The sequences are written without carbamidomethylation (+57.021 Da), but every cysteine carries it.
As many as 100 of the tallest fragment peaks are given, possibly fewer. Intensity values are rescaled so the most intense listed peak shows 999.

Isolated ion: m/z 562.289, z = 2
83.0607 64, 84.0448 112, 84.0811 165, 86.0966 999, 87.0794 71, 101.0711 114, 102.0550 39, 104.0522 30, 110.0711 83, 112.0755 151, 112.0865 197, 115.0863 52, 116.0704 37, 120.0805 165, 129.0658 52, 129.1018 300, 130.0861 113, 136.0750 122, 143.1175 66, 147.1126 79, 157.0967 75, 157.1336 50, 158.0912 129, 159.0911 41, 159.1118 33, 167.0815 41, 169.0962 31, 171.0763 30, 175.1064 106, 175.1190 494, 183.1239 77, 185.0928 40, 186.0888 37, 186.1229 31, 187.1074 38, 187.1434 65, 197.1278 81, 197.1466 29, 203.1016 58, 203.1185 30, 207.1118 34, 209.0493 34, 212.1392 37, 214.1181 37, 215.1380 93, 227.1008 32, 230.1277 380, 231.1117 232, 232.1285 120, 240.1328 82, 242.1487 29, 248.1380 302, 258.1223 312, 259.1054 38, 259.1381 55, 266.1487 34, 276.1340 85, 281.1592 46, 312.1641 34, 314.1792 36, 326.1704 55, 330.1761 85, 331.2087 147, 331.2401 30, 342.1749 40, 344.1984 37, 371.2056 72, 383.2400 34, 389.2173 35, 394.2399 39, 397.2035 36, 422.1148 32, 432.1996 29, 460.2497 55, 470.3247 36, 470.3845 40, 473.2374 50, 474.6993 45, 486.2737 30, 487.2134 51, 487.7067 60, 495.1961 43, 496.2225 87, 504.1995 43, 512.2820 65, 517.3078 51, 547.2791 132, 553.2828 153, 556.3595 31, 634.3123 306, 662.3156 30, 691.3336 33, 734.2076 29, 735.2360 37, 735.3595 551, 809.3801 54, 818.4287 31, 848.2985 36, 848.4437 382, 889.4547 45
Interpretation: QFITSSEGVR (prob. 0.99)
Modifications: none
Molecular formula: C48H78N14O17
Backbone bonds with an ion: 7 of 9
Source protein: Membrane-bound lytic murein transglycosylase C (mltC, A0A0K2GB66)
Protein positions: 401-410
Order not fixed by the main ion series: Q1-F2, G8-V9
Ions assigned:
175.1190: y1
331.2087: y3
460.2497: y4
547.2791: y5
634.3123: y6
735.3595: y7
848.4437: y8
276.1340: b2
389.2173: b3
158.0912: y1-NH3
314.1792: y3-NH3
258.1223: b2-H2O
259.1054: b2-NH3
371.2056: b3-H2O
473.2374: b4-NH3
101.0711: a1
248.1380: a2
553.2828: prec-H2O²⁺
129.1018: internal GV-CO
157.0967: internal GV
187.1434: internal IT-CO
197.1278: internal IT-H2O
215.1380: internal IT
84.0448: Imm-E-H2O
86.0966: Imm-L/I
102.0550: Imm-E
112.0865: Imm-R-NH3
120.0805: Imm-F

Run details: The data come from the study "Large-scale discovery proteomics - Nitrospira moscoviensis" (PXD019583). Sample from Nitrospira moscoviensis. Digest: trypsin. Tandem mass spectra were obtained on Q Exactive.